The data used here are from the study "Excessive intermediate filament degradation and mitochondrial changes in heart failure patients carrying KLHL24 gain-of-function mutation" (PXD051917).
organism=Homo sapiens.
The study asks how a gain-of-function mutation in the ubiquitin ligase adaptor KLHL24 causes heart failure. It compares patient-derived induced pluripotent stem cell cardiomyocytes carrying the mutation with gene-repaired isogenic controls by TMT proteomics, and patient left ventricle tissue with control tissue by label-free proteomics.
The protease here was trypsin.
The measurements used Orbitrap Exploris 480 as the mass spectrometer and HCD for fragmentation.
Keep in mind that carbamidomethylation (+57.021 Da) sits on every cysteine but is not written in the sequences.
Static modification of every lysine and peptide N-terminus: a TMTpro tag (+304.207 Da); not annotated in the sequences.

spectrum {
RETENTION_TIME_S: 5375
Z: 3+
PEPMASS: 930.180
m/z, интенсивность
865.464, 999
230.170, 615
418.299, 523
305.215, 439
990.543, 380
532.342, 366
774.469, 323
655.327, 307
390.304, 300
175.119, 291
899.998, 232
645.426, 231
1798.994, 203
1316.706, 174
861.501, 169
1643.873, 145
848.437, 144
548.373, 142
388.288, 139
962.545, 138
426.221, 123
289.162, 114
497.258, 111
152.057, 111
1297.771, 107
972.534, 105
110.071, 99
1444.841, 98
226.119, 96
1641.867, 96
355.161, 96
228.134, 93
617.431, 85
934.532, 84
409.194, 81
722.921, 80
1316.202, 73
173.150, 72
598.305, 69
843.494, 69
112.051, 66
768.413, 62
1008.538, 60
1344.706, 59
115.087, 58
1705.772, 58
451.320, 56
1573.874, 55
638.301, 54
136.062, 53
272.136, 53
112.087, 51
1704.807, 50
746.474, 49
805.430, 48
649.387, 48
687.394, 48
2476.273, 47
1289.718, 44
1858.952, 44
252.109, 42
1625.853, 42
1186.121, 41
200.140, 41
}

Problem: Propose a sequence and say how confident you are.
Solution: INLESEPQEFKPIGTAHNR, secure

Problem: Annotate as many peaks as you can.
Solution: 110.07 (imm. H), 112.09 (imm. R-NH3), 175.12 (y1), 200.14 (int NL-CO), 226.12 (int PQ), 228.13 (int NL), 252.11 (int HN), 272.14 (y2-NH3), 289.16 (y2), 305.22 (tag ion), 355.16 (int EPQ), 390.30 (a1), 409.19 (y3-NH3), 418.30 (b1), 426.22 (y3), 497.26 (y4), 532.34 (b2), 598.31 (y5), 617.43 (a3), 638.30 (y6-NH3), 645.43 (b3), 649.39 (y9++), 655.33 (y6), 722.92 (y10++), 746.47 (a4), 768.41 (y7), 774.47 (b4), 843.49 (b5-H2O), 848.44 (y8-NH3), 861.50 (b5), 865.46 (y8), 900.00 (y13++), 934.53 (int PQEFK), 962.55 (b11++), 972.53 (b6-H2O), 990.54 (b6), 1186.12 (y18++), 1297.77 (y9), 1316.71 (a9), 1344.71 (b9), 1444.84 (y10), 1573.87 (y11), 1798.99 (y13)

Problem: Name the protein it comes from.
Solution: Isoform 2 of PDZ and LIM domain protein 3 (PDLIM3, Q53GG5-2), residues 103 to 121; the same sequence is also encoded elsewhere (other genes: 1).

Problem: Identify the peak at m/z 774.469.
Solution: The identity of the m/z 774.469 peak is b4: the first 4 residues (INLE), charge 1+.

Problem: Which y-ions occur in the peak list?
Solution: y1, y2, y3, y4, y5, y6, y7, y8, y9, y10, y11, y13 and y18.